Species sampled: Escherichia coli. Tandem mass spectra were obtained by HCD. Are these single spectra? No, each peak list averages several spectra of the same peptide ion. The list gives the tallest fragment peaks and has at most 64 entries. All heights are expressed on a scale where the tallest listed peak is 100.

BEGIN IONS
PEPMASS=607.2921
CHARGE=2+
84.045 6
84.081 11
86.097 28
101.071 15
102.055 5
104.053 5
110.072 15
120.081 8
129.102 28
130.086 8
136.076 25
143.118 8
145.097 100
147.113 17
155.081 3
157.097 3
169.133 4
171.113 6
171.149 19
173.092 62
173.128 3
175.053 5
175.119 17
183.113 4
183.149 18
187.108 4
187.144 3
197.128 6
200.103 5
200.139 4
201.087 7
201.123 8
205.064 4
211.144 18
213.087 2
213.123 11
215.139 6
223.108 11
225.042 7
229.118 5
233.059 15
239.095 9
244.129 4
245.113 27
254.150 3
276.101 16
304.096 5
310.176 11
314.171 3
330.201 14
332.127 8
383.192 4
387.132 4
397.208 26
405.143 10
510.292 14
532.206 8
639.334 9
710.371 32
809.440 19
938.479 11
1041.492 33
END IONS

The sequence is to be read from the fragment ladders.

From precursor m/z 607.2921 and charge 2+, the neutral mass comes to 1212.570 Da.

y series | from C-terminus | start H2O + H+ (19.018):
y1 147.113: +128.095 = K
y2 310.176: +163.063 = Y
y3 397.208: +87.032 = S
y4 510.292: +113.084 = L/I
y5 639.334: +129.042 = E
y6 710.371: +71.037 = A
y7 809.440: +99.069 = V
y8 938.479: +129.039 = E
y9 1041.492: +103.013 = C
From the last y ion to the whole peptide (MH+): 172.08 = possibly A + T

b series | from N-terminus | start H+ (1.007):
b2 173.092: +172.085 = possibly A + T
b3 276.101: +103.009 = C
b4 405.143: +129.042 = E

That gives [gap 172.085]CEVAELSYK; these steps do not settle the rest. L = Leu or Ile.

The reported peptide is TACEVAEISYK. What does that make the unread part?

TA weighs 172.085, for the gap of 172.085.
Peptide mass: 1212.570 Da (calculated).

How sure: 99%
Peak annotations: imm(E-H2O) 84.045, imm(K-NH3) 84.081, imm(L/I) 86.097, imm(E) 102.055, y1-H2O 129.102, y1-NH3 130.086, imm(Y) 136.076, internal-VA-CO 143.118, a2 145.097, y1 147.113, b2-H2O 155.081, internal-VA 171.113, b2 173.092, internal-IS-CO 173.128, internal-AC 175.053, internal-IS-H2O 183.113, internal-AE 201.087, internal-IS 201.123, internal-CE-CO 205.064, internal-EV 229.118, internal-CE 233.059, b3 276.101, internal-ACE 304.096, y2 310.176, internal-AEI 314.171, internal-CEV 332.127, b4-H2O 387.132, y3 397.208, b4 405.143, y4 510.292, y5 639.334, y6 710.371, y7 809.440, y8 938.479, y9 1041.492